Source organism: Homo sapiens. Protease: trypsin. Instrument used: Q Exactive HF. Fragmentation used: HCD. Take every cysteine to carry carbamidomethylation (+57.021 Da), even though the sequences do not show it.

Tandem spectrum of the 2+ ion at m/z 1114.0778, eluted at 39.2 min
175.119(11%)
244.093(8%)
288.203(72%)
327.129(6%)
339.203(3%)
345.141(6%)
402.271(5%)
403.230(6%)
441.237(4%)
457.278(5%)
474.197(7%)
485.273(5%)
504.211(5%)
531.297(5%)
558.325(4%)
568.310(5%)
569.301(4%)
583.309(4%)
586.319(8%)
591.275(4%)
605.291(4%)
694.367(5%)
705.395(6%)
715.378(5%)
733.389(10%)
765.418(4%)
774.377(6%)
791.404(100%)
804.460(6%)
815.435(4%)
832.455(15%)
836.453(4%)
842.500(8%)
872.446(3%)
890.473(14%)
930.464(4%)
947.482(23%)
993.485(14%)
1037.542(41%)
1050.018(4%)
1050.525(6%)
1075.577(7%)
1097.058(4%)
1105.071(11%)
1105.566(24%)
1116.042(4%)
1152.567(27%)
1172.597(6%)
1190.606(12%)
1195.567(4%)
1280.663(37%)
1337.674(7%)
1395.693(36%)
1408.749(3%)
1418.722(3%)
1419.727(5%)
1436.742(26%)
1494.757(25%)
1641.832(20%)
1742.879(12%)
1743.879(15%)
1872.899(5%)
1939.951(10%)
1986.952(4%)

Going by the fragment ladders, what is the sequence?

Converting the precursor at m/z 1114.0778 (2+) to neutral mass gives 2226.141 Da.

With water plus a proton (19.018) as the starting point, the y ladder from the C-terminus reads:
y1 175.119: +156.101 = R
y2 288.203: +113.084 = L/I
y3 403.230: +115.027 = D
y(n) 791.404: +388.174 = a gap, not read here
y(n) 890.473: +99.069 = V
y(n) 1037.542: +147.069 = F
y(n) 1152.567: +115.025 = D
y(n) 1280.663: +128.096 = K
y(n) 1395.693: +115.030 = D
y(n) 1494.757: +99.064 = V
y(n) 1641.832: +147.075 = F
y(n) 1742.879: +101.047 = T
Whole peptide (MH+) minus the last y ion: 484.27 = a gap, not read here

b series (read from the N-terminus; start 1.007, a proton):
b(n) 485.273: +484.266 = a gap, not read here
b(n) 586.319: +101.046 = T
b(n) 733.389: +147.070 = F
b(n) 832.455: +99.066 = V
b(n) 947.482: +115.027 = D
b(n) 1075.577: +128.095 = K
b(n) 1190.606: +115.029 = D
b(n) 1337.674: +147.068 = F
b(n) 1436.742: +99.068 = V
b(n) 1939.951: +503.209 = a gap, not read here
Beyond the last b ion, up to the whole peptide (MH+, less water): 269.19 = possibly L/I + R (order not shown)

These steps get as far as {484.266}TFVDKDFV{388.174}DLR, leaving the gaps open. Each L may be isoleucine.

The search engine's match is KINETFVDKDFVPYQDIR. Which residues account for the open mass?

484.266 Da is KINE, whose residues add up to 484.265.
388.174 Da is PYQ, whose residues add up to 388.175.
Whole peptide: calculated 2226.132 Da, measured 2226.141.

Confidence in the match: 99%
Annotation:
y1 +R 175.12
y2 +I 288.20
y3 +D 403.23
y6 +PYQ 791.40
y7 +V 890.47
y8 +F 1037.54
y9 +D 1152.57
y10 +K 1280.66
y11 +D 1395.69
y12 +V 1494.76
y13 +F 1641.83
y14 +T 1742.88
y16²⁺ +NE 993.49
y17²⁺ +I 1050.02
b4 485.27
b5 +T 586.32
b6 +F 733.39
b7 +V 832.46
b8 +D 947.48
b9 +K 1075.58
b10 +D 1190.61
b11 +F 1337.67
b12 +V 1436.74
b16 1939.95
y6-NH3 774.38
b3-NH3 339.20
b5-H2O 568.31
b6-H2O 715.38
b7-NH3 815.44
b8-NH3 930.46
b10-H2O 1172.60
b12-H2O 1418.72
b12-NH3 1419.73
a4 457.28
a5 558.33
a6 705.40
a7 804.46
a12 1408.75
parent-H2O²⁺ 1105.07
parent-NH3²⁺ 1105.57
int NE 244.09
int NET-H2O 327.13
int NET 345.14
int PYQD 504.21
y17²⁺ isotope 1050.53
y14 isotope 1743.88